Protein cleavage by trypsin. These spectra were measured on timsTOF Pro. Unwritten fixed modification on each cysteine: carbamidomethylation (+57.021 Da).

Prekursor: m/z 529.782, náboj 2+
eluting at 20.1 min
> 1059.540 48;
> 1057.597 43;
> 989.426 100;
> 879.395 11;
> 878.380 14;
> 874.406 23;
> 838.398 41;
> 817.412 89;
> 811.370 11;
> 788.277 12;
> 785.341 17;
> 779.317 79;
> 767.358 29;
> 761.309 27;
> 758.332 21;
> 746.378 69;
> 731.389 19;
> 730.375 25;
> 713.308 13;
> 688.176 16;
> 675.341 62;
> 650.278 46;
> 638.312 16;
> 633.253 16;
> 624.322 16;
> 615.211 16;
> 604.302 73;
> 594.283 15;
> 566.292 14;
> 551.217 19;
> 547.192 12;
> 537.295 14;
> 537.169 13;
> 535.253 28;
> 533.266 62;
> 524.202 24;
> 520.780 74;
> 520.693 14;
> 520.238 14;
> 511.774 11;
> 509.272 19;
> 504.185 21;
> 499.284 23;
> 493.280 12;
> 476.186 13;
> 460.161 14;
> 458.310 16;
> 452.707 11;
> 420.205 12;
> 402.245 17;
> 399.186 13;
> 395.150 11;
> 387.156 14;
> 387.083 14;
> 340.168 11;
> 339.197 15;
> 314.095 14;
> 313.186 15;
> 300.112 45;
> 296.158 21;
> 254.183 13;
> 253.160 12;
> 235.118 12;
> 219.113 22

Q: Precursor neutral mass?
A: The calculation (m/z − 1.00728) × 2 returns 1057.549 Da.

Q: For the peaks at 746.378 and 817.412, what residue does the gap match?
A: They sit 71.034 apart, and that matches alanine (A) (residue mass 71.037).

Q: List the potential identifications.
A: QLAAAAGVSDR
Conf.: very strong, 99%

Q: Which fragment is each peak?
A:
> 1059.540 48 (?);
> 1057.597 43 (?);
> 989.426 100 (?);
> 879.395 11 (?);
> 878.380 14 (?);
> 874.406 23 (?);
> 838.398 41 (?);
> 817.412 89 (y9);
> 811.370 11 (?);
> 788.277 12 (?);
> 785.341 17 (?);
> 779.317 79 (?);
> 767.358 29 (?);
> 761.309 27 (?);
> 758.332 21 (?);
> 746.378 69 (y8);
> 731.389 19 (?);
> 730.375 25 (?);
> 713.308 13 (?);
> 688.176 16 (?);
> 675.341 62 (y7);
> 650.278 46 (?);
> 638.312 16 (?);
> 633.253 16 (?);
> 624.322 16 (?);
> 615.211 16 (?);
> 604.302 73 (y6);
> 594.283 15 (?);
> 566.292 14 (b7-NH3);
> 551.217 19 (?);
> 547.192 12 (?);
> 537.295 14 (?);
> 537.169 13 (?);
> 535.253 28 (?);
> 533.266 62 (y5);
> 524.202 24 (?);
> 520.780 74 (precursor-H2O^2);
> 520.693 14 (?);
> 520.238 14 (?);
> 511.774 11 (?);
> 509.272 19 (b6-NH3);
> 504.185 21 (?);
> 499.284 23 (?);
> 493.280 12 (?);
> 476.186 13 (?);
> 460.161 14 (?);
> 458.310 16 (?);
> 452.707 11 (?);
> 420.205 12 (?);
> 402.245 17 (?);
> 399.186 13 (?);
> 395.150 11 (?);
> 387.156 14 (?);
> 387.083 14 (?);
> 340.168 11 (?);
> 339.197 15 (?);
> 314.095 14 (?);
> 313.186 15 (b3);
> 300.112 45 (?);
> 296.158 21 (b3-NH3);
> 254.183 13 (?);
> 253.160 12 (?);
> 235.118 12 (?);
> 219.113 22 (?)

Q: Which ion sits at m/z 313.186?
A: The signal at m/z 313.186 is annotated b3: the first 3 residues (QLA), charge 1+.

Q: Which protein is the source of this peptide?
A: TetR-family transcriptional regulator (CCNA_02969, A0A0H3CDK4), residues 31 to 41.